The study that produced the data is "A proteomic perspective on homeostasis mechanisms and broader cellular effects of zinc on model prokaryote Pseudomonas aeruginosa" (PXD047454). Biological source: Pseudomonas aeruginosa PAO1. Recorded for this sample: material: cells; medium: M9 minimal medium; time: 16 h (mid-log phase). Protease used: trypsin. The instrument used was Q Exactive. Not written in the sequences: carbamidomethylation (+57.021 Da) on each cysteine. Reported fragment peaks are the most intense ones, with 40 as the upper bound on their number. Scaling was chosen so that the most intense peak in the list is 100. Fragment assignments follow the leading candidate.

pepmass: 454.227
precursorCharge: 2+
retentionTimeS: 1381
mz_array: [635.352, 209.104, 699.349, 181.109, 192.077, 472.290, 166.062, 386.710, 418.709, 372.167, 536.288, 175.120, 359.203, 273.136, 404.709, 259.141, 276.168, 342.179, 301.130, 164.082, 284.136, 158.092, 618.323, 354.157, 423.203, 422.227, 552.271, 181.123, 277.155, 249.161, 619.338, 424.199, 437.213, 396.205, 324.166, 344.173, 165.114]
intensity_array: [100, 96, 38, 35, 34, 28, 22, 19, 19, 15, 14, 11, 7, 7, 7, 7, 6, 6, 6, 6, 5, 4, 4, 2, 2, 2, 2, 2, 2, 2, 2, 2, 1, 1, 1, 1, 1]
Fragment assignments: y1 = 175.120; y2 = 276.168; y3 = 423.203; y4 = 536.288; y5 = 699.349; y6²⁺ = 418.709; b2 = 209.104; b3 = 372.167; y1-NH3 = 158.092; y2-NH3 = 259.141; y3-CH4SO = 359.203; y4-CH4SO = 472.290; y5-CH4SO = 635.352; y6-CH4SO²⁺ = 386.710; b3-H2O = 354.157; a2 = 181.109; a3 = 344.173; precursor-CH4SO²⁺ = 422.227; int. YL-CO = 249.161; int. HY-CO = 273.136; int. YL = 277.155; int. HY = 301.130
Call: AHYLM[Oxidation]TR (confidence 0.99)
Modified residues: oxidation on M5 | Elemental formula: C39H62N12O11S | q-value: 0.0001 | From protein: Pyruvate dehydrogenase E1 component (aceE, Q59637) | Position in protein: 28-34 | Neutral mass: 906.439 Da | Order not shown by the fragments: none